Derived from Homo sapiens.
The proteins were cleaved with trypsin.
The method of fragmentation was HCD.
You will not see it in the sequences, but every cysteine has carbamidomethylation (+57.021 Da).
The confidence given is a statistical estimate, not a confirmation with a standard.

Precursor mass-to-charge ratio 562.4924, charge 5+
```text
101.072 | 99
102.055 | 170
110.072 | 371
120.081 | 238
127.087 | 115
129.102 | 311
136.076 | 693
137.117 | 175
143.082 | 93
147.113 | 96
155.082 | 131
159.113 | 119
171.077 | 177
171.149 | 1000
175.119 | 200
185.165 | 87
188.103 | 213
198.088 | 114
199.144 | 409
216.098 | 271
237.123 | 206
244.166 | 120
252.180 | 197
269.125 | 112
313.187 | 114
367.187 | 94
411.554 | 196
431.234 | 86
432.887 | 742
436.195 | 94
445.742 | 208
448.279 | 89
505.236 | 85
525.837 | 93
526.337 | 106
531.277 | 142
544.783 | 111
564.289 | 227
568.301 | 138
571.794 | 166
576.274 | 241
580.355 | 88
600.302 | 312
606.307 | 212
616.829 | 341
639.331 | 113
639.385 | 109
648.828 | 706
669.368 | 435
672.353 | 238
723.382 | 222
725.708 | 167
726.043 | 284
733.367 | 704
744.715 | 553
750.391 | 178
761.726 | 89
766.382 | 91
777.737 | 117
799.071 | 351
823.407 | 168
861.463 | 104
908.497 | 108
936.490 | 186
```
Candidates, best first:
- VVNTYGPQTRPEGIPGSGHKPNSM(ox)LR | 90%
Mods: oxidation on M24
Calculated mass: 2807.4137 Da
Error: +4.2 ppm
Source protein: MAP3K12-binding inhibitory protein 1 (MBIP, Q9NS73)
Protein positions: 216-241
Fragment assignments: 101.072 (immonium Q), 102.055 (immonium E), 110.072 (immonium H), 127.087 (GP-CO internal), 136.076 (immonium Y), 155.082 (GP internal), 171.149 (a2), 175.119 (y1), 188.103 (NT-CO internal), 198.088 (NT-H2O internal), 199.144 (b2), 216.098 (NT internal), 313.187 (b3), 367.187 (y6(2+)), 431.234 (y7(2+)), 432.887 (y12(3+)), 436.195 (PGSGH internal), 564.289 (PGSGHK internal), 568.301 (y11-CH4SO(2+)), 571.794 (y10(2+)), 600.302 (y11(2+)), 616.829 (y12-CH4SO(2+)), 648.828 (y12(2+)), 669.368 (y6-CH4SO), 725.708 (y20(3+)), 726.043 (y20(3+) iso1), 733.367 (y6), 744.715 (y21(3+)), 799.071 (y22(3+)), 861.463 (y7)